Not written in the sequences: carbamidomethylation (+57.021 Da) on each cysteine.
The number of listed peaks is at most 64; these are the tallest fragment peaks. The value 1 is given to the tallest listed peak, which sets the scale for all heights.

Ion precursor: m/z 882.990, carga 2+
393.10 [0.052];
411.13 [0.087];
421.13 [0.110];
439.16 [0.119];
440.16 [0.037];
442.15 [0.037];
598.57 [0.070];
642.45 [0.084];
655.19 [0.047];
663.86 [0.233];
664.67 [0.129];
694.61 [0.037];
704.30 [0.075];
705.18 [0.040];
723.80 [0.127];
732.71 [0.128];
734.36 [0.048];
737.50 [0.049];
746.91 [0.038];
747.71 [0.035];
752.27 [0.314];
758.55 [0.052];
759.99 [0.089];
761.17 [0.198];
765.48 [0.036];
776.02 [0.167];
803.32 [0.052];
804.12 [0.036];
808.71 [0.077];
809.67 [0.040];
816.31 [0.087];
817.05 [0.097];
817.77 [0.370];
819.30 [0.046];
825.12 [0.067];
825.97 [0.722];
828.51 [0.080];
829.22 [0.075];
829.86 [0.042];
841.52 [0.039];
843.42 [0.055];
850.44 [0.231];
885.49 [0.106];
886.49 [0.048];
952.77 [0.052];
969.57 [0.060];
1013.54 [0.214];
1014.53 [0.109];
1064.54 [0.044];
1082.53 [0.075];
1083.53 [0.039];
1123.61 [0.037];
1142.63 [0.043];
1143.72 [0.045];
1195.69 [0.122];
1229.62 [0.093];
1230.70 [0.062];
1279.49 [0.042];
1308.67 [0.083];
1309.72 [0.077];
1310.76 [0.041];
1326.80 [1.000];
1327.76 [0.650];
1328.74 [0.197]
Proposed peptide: DVSHPSEKGWRKLLL
How sure: firm, 99%
Mods: none | Backbone bonds with an ion: 12 of 14
Fragment assignments:
1326.80,y11
825.97,y14(2+)
1327.76,y11 isotope
817.77,b14(2+)
752.27,b7
663.86,y11(2+)
1013.54,y8
776.02,y13(2+)
732.71,y12(2+)
439.16,b4
421.13,b4-H2O
1014.53,y8 isotope
885.49,y7
1229.62,y10
411.13,a4
642.45,y5
1308.67,y11-H2O
828.51,y6
1230.70,y10 isotope
734.36,b7-H2O
886.49,y7 isotope
1142.63,y9
1279.49,b11
440.16,b4 isotope
1123.61,b10

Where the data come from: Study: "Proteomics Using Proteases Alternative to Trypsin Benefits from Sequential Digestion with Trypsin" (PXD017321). Sample from Schizosaccharomyces pombe OY26. The sample: strain: oy26; material: whole cell lysate; extract: in-gel digest with AspN. Protease: Asp-N. These are CID spectra acquired on LTQ Orbitrap Elite. Fragment tolerance: 0.5 m/z.